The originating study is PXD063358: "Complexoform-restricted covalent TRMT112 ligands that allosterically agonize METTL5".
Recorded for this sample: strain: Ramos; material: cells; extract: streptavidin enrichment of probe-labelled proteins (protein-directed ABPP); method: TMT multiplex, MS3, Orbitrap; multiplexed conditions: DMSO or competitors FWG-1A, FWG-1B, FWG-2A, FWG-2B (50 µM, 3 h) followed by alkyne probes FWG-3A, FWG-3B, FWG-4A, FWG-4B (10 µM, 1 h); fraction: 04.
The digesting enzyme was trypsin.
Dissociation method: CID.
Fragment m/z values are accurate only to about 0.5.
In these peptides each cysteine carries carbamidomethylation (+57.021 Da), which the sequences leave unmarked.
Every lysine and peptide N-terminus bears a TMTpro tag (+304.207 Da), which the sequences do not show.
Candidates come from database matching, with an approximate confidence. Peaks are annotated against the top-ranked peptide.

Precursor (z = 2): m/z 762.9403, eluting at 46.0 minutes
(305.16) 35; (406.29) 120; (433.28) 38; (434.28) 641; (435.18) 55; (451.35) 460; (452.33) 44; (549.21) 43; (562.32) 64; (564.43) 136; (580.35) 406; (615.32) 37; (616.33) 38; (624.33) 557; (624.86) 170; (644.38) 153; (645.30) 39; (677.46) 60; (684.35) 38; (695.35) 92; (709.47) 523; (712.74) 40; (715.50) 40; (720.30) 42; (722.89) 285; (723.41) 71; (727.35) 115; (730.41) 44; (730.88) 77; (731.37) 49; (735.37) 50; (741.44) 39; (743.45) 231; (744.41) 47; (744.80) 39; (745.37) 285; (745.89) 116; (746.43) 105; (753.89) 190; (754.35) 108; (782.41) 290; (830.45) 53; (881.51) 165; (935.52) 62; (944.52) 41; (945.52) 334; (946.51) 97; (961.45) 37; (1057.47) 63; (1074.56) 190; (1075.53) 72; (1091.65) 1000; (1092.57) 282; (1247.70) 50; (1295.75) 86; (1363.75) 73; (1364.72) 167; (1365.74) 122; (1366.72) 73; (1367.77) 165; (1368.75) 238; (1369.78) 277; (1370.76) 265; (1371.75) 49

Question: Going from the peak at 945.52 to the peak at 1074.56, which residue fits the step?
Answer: The match is glutamate (E): gap 129.04, residue mass 129.04.

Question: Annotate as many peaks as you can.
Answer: 406.29: a1 | 433.28: y1-H2O | 434.28: b1 | 435.18: b1 M+1 | 451.35: y1 | 452.33: y1 M+1 | 562.32: y2-H2O | 580.35: y2 | 616.33: a3 | 644.38: b3 | 645.30: b3 M+1 | 677.46: y3-H2O | 695.35: y3 | 715.50: a4 | 743.45: b4 | 744.41: b4 M+1 | 753.89: p-H2O 2+ | 782.41: y4 | 830.45: b5 | 881.51: y5 | 945.52: b6 | 946.51: b6 M+1 | 1074.56: b7 | 1075.53: b7 M+1 | 1091.65: y7 | 1092.57: y7 M+1

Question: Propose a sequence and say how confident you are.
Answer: EPLVSDEK
How sure: very high
Alternatives: none in contention

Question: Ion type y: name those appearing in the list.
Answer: y1, y2, y3, y4, y5 and y7.